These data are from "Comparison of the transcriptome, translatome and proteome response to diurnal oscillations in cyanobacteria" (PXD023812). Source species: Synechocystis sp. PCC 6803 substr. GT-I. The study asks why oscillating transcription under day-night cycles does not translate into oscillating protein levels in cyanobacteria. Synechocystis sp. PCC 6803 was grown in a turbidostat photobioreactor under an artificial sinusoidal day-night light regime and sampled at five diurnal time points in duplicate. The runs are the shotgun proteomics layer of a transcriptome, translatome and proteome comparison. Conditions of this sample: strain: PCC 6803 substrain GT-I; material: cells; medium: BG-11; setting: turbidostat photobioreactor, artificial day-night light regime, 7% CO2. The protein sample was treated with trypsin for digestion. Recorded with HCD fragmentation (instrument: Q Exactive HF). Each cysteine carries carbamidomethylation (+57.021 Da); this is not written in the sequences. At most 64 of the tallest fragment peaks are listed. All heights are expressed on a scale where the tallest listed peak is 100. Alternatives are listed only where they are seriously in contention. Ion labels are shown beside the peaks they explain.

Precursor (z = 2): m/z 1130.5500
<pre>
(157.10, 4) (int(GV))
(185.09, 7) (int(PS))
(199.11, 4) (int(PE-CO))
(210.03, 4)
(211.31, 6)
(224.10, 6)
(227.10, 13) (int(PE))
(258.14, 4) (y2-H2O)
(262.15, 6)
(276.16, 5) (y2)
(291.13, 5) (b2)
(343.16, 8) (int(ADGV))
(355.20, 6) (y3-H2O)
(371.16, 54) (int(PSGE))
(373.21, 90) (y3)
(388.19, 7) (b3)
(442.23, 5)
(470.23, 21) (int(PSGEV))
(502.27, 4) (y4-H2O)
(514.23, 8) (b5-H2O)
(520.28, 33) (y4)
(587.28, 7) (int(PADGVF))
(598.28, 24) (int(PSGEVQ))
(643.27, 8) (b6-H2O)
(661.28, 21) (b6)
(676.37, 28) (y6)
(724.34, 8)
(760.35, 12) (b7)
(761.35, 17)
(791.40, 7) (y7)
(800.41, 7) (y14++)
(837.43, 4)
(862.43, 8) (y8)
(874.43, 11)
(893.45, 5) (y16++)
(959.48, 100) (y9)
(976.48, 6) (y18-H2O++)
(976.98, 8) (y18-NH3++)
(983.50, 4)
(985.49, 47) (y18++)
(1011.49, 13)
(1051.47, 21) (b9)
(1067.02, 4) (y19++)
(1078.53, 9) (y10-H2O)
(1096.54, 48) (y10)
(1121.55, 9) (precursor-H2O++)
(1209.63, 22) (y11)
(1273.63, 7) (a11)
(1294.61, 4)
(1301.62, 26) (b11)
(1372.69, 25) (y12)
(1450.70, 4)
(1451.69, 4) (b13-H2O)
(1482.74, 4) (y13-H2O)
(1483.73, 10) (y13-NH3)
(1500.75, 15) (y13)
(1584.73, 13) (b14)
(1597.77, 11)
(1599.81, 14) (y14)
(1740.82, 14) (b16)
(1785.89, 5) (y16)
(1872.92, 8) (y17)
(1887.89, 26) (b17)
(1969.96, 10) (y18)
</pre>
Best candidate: [+27.9949]-VYPSGEVQYLHPADGVFPEK (prob. 85%); alternatively other (prob. 15%)
Elemental formula: C105H150N24O32
Monoisotopic mass: 2259.0848 Da
Bond coverage: 16 of 19
Observed mass: 2259.085 Da